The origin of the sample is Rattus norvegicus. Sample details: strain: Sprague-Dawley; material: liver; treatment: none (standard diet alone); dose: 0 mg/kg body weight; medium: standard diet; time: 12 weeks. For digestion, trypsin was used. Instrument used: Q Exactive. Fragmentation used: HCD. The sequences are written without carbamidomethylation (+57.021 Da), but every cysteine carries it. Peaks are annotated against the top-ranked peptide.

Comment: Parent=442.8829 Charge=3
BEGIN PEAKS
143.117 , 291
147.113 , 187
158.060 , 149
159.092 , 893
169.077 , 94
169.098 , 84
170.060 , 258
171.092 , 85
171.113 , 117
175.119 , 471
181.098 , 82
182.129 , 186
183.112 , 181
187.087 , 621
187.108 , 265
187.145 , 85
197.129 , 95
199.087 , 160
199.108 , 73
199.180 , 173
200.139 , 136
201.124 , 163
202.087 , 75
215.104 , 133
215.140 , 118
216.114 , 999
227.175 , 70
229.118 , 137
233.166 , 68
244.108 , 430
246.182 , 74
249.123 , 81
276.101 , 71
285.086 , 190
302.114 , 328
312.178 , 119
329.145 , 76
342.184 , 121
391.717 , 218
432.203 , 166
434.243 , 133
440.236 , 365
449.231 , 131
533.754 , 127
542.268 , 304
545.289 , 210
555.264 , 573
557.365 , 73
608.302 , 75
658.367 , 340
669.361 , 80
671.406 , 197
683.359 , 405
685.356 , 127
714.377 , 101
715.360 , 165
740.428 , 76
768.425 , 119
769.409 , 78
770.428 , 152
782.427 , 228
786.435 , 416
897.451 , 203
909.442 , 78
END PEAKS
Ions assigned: [(216.11, "a2"), (159.09, "imm W"), (555.26, "y4"), (175.12, "y1"), (244.11, "b2"), (683.36, "y5"), (440.24, "y3"), (302.11, "internal-WD"), (542.27, "y8++"), (187.11, "internal-DV-CO"), (782.43, "y6"), (391.72, "y6++"), (897.45, "y7"), (215.10, "internal-DV"), (449.23, "y7++"), (533.75, "y8-NH3++"), (342.18, "y5++"), (312.18, "y2")]
Hits:
#1 GWWDVKDQHR (confidence 99%)
Theoretical neutral mass: 1325.6265 Da
Share of listed intensity explained: 48%
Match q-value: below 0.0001
Order not shown by the fragments: G1-W2